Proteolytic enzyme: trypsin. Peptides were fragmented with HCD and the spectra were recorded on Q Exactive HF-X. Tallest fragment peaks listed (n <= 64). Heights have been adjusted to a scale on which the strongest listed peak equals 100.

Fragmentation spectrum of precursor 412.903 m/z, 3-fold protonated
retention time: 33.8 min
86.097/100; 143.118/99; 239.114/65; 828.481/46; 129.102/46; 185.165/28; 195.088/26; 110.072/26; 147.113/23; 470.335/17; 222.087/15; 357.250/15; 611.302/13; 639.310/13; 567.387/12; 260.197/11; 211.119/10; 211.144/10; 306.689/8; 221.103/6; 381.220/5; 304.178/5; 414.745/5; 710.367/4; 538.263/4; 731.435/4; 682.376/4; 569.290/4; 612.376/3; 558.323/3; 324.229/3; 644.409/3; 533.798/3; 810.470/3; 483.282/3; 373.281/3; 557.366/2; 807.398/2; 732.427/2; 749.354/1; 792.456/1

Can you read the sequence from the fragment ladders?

The precursor has m/z 412.903 and charge 3+, which gives a neutral mass of 1235.687 Da.

The y ions, taken from the C-terminus, build up from water plus a proton (19.018):
y1 147.113: +128.095 = K
y2 260.197: +113.084 = L/I
y3 373.281: +113.084 = L/I
y4 470.335: +97.054 = P
y5 557.366: +87.031 = S
y7 731.435: +174.069 = maybe S + S
y8 828.481: +97.046 = P
MH+ exceeds the last y ion by 408.21, corresponding to a gap, left open

That gives <408.21>P<174.069>SPLLK; these steps do not settle the rest. Leu and Ile weigh the same, so both are written L.

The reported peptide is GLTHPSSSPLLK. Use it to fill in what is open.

408.21: GLTH, 408.212 by calculation
174.069: SS, 174.064 by calculation
Total: 1235.687 Da calculated, 1235.687 Da from the precursor.

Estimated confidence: 0.99
Identified fragments:
- 147.113: y1
- 260.197: y2
- 373.281: y3
- 470.335: y4
- 557.366: y5
- 731.435: y7
- 828.481: y8
- 414.745: y8^2
- 533.798: y10^2
- 129.102: y1-18
- 810.470: y8-18
- 749.354: b8-18
- 143.118: a2
- 211.119: TH-28 internal
- 211.144: PL internal
- 221.103: TH-18 internal
- 239.114: TH internal
- 324.229: PLL internal
- 569.290: PSSSPL internal
- 86.097: L/I immonium
- 110.072: H immonium